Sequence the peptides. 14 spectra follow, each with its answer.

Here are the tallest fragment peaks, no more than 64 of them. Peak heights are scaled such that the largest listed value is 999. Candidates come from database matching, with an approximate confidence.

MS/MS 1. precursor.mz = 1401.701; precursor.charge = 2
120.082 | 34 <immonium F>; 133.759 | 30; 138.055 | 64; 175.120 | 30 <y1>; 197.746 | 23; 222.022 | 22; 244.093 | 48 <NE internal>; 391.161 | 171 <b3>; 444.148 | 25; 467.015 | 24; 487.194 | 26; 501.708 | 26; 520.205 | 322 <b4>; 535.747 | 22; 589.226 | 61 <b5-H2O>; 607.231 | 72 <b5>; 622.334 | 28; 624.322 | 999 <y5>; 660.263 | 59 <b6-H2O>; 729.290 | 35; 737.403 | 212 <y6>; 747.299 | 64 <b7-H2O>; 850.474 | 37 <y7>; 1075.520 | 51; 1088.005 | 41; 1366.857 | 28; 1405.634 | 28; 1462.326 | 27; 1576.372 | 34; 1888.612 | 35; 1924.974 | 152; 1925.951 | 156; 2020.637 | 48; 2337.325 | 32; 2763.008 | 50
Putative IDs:
  (ac)-SFNESASIPTGLTYDDVLIIPQHSR, fairly high, 90%

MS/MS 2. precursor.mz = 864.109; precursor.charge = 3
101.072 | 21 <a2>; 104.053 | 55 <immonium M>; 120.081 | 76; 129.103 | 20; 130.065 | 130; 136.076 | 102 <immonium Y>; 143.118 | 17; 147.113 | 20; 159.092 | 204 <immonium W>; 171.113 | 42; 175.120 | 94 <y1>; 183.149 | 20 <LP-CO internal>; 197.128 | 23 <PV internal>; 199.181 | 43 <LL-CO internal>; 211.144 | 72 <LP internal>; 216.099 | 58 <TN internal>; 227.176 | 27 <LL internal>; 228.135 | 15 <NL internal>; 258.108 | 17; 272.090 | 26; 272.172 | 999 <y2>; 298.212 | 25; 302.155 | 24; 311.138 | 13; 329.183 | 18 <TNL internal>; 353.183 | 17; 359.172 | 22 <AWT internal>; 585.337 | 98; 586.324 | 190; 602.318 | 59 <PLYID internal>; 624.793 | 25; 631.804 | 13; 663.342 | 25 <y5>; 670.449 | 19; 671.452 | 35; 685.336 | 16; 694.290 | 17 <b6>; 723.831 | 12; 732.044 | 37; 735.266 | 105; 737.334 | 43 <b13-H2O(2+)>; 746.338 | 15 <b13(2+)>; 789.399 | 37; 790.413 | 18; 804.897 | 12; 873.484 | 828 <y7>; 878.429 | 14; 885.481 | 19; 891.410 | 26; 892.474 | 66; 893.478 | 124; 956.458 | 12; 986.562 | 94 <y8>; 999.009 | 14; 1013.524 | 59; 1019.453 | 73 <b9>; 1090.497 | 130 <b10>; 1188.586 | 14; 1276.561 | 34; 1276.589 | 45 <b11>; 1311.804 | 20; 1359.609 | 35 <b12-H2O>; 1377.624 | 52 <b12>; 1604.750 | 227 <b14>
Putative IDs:
  AGMYDRPVEAWTNLLPLYIDPR, high, 99%

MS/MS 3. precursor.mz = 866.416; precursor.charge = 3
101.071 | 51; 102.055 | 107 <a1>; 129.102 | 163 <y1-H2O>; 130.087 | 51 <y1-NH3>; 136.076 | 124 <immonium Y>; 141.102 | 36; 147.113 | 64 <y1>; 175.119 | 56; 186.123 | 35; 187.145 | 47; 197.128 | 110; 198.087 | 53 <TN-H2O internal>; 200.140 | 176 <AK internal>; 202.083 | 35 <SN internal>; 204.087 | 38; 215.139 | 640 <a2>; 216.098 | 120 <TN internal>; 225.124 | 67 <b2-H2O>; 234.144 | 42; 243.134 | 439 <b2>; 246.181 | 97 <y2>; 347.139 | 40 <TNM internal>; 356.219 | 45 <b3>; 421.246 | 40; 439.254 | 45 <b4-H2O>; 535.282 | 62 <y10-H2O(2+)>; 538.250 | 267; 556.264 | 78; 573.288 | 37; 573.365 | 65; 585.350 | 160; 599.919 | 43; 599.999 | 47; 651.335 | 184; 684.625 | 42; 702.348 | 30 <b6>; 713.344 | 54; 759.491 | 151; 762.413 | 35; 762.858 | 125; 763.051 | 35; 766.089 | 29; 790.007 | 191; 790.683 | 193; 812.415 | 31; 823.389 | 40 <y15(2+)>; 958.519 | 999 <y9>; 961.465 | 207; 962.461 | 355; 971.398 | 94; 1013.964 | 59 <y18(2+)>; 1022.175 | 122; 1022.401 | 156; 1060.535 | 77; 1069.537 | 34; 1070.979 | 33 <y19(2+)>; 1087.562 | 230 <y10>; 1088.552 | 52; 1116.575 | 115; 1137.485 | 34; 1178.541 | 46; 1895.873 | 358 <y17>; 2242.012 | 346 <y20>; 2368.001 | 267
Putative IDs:
  ELITNMSYESNEVEPASAKEEVK, fairly high, 90%

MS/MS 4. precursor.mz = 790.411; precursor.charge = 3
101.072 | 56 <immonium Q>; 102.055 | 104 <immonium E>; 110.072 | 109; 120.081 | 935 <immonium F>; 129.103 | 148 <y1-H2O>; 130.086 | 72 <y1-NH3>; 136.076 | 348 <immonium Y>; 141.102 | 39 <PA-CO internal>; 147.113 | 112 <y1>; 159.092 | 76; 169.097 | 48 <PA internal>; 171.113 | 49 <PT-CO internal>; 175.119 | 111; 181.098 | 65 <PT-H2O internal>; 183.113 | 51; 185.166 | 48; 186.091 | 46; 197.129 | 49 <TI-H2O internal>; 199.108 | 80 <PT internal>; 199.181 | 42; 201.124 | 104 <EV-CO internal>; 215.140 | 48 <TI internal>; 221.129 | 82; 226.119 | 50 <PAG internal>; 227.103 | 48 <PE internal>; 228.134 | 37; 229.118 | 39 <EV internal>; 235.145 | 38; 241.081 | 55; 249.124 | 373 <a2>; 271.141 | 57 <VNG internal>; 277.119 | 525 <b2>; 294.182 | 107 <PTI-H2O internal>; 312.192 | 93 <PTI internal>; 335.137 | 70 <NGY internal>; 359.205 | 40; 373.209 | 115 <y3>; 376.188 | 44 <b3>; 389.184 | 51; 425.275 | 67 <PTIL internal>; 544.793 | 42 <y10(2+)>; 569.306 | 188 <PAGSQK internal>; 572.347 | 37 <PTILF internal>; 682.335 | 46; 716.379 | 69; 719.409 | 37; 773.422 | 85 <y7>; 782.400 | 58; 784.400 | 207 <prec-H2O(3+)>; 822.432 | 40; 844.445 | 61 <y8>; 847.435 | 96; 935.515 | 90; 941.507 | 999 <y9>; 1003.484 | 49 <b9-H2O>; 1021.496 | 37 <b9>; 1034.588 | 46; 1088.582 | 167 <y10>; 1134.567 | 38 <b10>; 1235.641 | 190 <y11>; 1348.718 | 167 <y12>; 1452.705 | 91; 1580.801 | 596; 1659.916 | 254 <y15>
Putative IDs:
  FEVNGYPTILFFPAGSQKPEK, high, 99%

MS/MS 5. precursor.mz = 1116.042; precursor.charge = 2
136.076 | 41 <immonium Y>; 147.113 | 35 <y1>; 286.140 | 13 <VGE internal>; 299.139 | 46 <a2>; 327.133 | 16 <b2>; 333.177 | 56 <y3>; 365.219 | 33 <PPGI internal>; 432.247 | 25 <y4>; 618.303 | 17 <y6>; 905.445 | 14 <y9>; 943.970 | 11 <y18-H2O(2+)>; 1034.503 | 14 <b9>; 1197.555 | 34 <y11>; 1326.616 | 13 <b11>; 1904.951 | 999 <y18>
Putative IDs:
  YYPPGITLEYETSVGEVGEK, fairly high, 90%

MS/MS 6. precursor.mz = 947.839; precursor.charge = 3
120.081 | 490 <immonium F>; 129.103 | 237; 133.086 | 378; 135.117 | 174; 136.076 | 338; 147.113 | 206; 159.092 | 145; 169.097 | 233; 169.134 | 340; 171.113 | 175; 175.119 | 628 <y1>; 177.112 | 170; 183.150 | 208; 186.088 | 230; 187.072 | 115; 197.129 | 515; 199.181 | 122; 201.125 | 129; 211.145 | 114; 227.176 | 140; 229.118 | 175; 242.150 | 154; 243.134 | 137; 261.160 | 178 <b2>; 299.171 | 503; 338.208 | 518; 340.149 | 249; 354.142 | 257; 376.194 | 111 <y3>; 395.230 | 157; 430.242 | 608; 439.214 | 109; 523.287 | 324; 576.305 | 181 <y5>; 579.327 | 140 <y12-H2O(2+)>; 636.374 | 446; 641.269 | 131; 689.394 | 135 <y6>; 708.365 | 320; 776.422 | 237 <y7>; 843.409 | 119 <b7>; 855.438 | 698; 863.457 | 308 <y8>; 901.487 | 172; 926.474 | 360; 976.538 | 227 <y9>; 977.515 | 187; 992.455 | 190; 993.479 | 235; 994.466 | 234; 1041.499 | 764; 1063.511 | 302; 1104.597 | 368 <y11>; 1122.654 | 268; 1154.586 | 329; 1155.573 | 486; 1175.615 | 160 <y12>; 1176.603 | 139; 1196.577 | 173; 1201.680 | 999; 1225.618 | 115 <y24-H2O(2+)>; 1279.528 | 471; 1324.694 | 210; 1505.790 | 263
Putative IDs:
  FLLEPDQPSVVLEQAAGALSSLTVNSR, fairly high, 90%

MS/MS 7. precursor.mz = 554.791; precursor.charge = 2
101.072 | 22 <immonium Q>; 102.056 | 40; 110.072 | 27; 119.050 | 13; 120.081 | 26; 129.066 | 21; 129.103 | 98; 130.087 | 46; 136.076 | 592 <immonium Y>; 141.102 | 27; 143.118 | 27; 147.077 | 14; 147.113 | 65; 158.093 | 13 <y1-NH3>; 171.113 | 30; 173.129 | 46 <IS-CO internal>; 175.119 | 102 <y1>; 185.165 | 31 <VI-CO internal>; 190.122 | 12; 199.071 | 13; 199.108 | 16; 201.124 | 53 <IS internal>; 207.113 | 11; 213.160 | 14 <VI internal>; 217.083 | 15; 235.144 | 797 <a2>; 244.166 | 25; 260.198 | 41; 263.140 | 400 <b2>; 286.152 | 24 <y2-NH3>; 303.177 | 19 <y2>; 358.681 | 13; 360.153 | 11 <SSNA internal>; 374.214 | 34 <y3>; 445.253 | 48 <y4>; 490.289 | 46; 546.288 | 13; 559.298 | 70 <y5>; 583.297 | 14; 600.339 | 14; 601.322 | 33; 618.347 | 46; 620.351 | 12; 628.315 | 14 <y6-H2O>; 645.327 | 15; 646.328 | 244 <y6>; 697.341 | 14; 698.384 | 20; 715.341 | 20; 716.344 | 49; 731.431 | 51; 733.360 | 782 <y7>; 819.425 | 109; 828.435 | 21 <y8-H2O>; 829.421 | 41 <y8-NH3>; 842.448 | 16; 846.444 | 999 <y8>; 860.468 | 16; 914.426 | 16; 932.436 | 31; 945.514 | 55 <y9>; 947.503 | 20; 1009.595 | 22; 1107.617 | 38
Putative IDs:
  YVISSNAAQR, high, 99%

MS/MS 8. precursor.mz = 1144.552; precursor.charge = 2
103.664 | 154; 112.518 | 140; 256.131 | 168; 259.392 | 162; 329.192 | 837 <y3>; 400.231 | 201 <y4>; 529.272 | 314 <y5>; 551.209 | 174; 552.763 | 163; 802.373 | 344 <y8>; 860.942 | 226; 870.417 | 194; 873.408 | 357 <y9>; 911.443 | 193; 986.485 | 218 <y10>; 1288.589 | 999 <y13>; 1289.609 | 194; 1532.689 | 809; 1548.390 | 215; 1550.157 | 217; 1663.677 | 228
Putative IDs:
  AIGAGADTVMLGNMLAGTDEAPGR, fairly high, 90%

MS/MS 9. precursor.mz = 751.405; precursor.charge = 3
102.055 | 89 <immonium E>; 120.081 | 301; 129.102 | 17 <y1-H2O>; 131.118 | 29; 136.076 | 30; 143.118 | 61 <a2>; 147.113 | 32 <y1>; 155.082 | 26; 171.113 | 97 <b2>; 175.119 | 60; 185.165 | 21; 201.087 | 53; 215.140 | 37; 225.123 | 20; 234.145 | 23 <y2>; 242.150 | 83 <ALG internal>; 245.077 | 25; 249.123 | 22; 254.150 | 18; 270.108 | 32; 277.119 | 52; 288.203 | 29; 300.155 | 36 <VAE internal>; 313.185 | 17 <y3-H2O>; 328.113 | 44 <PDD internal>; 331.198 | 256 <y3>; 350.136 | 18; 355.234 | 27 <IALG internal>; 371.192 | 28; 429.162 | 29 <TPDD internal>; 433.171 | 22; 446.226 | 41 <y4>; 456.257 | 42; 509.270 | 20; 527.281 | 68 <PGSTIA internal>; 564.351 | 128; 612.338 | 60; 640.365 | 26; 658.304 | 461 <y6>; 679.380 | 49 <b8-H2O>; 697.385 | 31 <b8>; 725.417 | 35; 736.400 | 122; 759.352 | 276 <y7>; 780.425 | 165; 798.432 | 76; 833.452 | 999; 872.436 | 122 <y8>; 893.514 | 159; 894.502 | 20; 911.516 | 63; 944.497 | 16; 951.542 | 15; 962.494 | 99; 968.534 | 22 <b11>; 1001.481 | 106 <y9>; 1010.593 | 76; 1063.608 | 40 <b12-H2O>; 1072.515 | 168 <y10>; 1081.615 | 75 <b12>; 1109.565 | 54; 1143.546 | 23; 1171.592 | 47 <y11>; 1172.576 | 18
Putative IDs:
  VAPGSTIALGTLVAEITPDDPSK, high, 98%

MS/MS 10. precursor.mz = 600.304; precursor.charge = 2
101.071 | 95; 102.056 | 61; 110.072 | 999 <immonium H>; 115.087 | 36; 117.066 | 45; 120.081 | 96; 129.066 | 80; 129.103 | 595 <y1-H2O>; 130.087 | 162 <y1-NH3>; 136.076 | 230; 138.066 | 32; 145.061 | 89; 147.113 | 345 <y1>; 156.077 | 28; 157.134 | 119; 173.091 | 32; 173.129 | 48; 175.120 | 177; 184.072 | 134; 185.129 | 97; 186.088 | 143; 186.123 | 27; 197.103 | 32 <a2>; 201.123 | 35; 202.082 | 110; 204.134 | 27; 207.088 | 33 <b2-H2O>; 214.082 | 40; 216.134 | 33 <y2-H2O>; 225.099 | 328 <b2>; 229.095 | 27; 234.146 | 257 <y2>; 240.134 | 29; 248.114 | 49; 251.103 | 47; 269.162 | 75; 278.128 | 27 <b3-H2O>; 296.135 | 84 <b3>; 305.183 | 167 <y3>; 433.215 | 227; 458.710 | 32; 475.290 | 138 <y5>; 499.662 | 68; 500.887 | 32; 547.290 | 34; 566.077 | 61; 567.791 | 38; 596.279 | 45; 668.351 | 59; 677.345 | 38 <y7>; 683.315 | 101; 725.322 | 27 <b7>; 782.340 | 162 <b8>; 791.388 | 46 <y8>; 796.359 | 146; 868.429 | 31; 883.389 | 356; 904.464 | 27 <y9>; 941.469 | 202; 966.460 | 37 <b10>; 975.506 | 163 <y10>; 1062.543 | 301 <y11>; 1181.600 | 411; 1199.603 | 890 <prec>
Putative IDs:
  HSALNSDGIASK, high, 99%

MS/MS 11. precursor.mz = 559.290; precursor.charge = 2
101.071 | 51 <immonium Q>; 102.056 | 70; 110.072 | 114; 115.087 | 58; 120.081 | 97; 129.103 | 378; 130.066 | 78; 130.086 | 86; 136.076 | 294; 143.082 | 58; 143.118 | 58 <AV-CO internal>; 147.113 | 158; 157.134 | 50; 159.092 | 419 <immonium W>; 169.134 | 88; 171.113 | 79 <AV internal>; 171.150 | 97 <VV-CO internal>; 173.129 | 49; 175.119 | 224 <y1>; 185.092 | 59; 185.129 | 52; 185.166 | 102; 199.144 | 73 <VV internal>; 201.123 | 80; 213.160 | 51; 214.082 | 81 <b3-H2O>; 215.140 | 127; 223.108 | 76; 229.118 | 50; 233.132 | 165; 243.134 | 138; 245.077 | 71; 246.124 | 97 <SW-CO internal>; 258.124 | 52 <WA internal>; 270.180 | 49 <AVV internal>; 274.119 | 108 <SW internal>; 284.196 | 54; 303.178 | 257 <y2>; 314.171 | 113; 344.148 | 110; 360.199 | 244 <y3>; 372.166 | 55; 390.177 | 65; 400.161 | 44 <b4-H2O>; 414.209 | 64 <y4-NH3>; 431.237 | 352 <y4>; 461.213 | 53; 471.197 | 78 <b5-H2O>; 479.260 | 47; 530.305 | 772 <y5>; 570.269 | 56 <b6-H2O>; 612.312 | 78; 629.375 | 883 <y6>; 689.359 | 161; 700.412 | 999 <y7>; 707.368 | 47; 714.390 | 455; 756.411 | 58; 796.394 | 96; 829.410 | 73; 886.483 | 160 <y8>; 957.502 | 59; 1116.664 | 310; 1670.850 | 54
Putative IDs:
  GSSWAVVAGQR, high, 99%

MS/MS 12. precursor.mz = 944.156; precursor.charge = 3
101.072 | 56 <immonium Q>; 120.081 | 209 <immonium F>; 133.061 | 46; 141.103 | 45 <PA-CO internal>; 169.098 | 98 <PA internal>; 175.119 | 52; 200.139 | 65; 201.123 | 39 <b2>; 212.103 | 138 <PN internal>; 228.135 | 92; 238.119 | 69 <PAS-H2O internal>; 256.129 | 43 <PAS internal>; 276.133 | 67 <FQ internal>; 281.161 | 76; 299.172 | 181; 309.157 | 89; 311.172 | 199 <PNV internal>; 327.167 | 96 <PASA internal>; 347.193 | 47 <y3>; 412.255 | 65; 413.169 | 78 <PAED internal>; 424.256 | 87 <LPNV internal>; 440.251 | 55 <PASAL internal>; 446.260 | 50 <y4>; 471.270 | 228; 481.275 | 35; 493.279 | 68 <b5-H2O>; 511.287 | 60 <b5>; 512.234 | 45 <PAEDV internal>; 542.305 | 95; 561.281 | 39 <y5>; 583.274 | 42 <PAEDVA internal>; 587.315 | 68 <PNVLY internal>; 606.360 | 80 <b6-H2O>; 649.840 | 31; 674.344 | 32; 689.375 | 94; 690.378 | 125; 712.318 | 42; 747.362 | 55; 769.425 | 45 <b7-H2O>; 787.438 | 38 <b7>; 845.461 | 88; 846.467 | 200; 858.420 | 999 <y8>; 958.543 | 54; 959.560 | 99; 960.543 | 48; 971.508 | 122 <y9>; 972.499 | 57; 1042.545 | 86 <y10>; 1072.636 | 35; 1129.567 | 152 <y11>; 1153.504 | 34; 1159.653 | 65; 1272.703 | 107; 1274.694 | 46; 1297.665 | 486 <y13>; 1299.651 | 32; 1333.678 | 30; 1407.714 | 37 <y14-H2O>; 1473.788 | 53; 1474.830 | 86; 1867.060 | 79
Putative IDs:
  SLPNVLYSVGDLFQPASALPAEDVAEK, fairly high, 90%

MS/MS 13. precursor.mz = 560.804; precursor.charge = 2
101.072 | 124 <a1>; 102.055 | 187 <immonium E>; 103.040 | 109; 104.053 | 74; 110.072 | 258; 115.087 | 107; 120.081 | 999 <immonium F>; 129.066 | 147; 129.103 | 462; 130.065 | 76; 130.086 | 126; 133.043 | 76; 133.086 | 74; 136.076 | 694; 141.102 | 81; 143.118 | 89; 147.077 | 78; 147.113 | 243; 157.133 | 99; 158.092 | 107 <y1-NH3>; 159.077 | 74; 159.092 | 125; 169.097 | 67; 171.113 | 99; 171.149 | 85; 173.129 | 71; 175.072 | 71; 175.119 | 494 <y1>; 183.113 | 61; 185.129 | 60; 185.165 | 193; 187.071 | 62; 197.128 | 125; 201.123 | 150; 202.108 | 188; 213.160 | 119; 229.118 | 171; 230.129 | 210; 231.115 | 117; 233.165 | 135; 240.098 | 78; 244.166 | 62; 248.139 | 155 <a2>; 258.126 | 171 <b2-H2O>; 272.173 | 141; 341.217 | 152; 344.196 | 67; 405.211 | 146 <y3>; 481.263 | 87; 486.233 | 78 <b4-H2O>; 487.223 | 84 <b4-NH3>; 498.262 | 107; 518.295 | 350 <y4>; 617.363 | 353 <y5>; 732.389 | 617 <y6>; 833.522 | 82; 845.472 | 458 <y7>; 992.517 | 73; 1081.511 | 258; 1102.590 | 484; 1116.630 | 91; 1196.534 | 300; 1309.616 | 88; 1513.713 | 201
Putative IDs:
  QFIDVLTER, high, 99%

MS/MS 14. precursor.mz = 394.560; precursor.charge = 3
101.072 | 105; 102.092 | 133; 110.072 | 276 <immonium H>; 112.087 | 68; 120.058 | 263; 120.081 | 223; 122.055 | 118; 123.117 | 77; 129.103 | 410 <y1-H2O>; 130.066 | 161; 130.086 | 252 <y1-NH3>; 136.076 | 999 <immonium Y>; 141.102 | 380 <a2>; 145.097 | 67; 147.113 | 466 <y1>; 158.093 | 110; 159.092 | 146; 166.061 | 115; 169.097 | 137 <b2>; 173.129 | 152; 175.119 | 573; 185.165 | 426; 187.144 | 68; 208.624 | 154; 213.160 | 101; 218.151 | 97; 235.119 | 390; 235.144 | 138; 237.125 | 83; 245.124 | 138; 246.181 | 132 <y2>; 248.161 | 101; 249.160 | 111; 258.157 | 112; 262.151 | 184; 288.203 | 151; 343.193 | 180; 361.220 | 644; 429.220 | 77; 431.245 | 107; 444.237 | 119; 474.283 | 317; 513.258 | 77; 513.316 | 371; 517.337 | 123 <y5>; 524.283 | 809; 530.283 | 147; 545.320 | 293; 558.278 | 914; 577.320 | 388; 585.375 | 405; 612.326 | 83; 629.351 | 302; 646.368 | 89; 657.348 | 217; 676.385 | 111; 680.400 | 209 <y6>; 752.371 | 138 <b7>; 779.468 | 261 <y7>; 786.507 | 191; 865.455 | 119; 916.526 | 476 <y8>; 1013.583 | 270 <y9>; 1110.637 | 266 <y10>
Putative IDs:
  APPHVYSALVK, high, 99%

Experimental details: The sample analysed here came from Trypanosoma brucei. Cleaved with trypsin. These spectra were measured on Q Exactive. Multiply charged fragments may be listed at their singly charged m/z, since the data were charge-deconvoluted.